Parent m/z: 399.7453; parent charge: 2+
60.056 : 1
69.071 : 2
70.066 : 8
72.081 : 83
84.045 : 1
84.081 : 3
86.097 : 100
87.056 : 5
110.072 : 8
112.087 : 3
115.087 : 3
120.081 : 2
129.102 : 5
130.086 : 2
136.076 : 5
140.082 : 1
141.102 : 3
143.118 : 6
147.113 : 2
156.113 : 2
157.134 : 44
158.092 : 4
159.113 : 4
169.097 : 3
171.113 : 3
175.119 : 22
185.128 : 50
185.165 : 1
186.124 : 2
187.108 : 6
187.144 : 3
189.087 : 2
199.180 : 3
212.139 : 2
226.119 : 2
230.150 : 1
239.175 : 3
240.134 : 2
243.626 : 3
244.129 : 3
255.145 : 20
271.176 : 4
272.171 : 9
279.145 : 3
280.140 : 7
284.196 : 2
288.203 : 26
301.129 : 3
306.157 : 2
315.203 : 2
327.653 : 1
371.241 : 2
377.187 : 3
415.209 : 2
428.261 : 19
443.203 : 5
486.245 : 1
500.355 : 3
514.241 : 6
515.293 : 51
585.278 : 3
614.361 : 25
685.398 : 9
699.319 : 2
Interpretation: LAVSGVPR (secure)
Elemental formula: C35H63N11O10
Matched intensity: 77%
Species: Dicentrarchus labrax
Explained peaks: 175.119 -> y1, 272.171 -> y2, 371.241 -> y3, 428.261 -> y4, 515.293 -> y5, 614.361 -> y6, 685.398 -> y7, 185.128 -> b2, 284.196 -> b3, 158.092 -> y1-NH3, 255.145 -> y2-NH3, 157.134 -> a2, 143.118 -> int AV-CO, 159.113 -> int VS-CO, 169.097 -> int VS-H2O, 171.113 -> int AV, 187.108 -> int VS, 226.119 -> int VSG-H2O, 244.129 -> int VSG, 70.066 -> P immonium, 72.081 -> V immonium, 86.097 -> L/I immonium, 112.087 -> R-NH3 immonium
Probably co-isolated: AAHYAANVIIR (3+, m/z 400.23): 280.140 -> b3, 288.203 -> y2, 443.203 -> b4, 500.355 -> y4, 514.241 -> b5, 585.278 -> b6, 699.319 -> b7

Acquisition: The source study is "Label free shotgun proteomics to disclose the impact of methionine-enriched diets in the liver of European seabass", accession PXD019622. The biological material was derived from Dicentrarchus labrax. Digestion of the proteins employed trypsin. Instrument used: Q Exactive.